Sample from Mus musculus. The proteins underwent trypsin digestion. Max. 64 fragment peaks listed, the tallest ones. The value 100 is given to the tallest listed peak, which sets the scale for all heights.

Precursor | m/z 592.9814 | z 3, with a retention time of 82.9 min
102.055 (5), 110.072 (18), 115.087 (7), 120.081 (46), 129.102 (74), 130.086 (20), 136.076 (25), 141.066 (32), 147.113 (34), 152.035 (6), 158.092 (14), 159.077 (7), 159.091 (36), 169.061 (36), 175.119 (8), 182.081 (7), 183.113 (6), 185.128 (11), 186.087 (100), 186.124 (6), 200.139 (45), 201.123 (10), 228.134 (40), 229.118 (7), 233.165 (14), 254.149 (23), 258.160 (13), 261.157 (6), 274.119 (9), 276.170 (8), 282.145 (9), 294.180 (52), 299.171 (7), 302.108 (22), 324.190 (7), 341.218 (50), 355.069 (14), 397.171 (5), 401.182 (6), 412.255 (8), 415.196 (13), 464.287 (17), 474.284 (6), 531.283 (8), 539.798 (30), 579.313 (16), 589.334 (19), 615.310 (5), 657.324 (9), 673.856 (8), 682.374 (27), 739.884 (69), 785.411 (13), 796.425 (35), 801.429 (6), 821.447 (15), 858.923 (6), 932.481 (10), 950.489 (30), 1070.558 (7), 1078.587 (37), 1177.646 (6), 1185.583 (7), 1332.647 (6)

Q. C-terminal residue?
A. Lysine (K).

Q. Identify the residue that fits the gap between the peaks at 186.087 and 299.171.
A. The separation is 113.084, consistent with leucine or isoleucine (L/I) at residue mass 113.084.

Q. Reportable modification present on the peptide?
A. No, none to report.

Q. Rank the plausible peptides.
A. ANIDWVKENKDAVFK - confident

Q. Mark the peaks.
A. 186.087 (b2), 129.102 (y1-H2O), 739.884 (y12++), 294.180 (y2), 120.081 (immonium F), 200.139 (NI-CO internal), 228.134 (NI internal), 1078.587 (y9), 169.061 (b2-NH3), 159.091 (immonium W), 796.425 (y13++), 147.113 (y1), 950.489 (y8), 539.798 (y9++), 682.374 (y11++), 130.086 (y1-NH3), 589.334 (y10++), 464.287 (y4), 579.313 (y5), 821.447 (y7), 158.092 (a2), 415.196 (IDW internal), 932.481 (y8-H2O), 201.123 (ID-CO internal), 657.324 (b11++), 282.145 (b3-NH3), 276.170 (y2-H2O), 673.856 (y11-NH3++), 531.283 (y9-NH3++), 299.171 (b3), 229.118 (ID internal), 1177.646 (y10), 401.182 (DWV internal), 102.055 (immonium E), 397.171 (b4-NH3)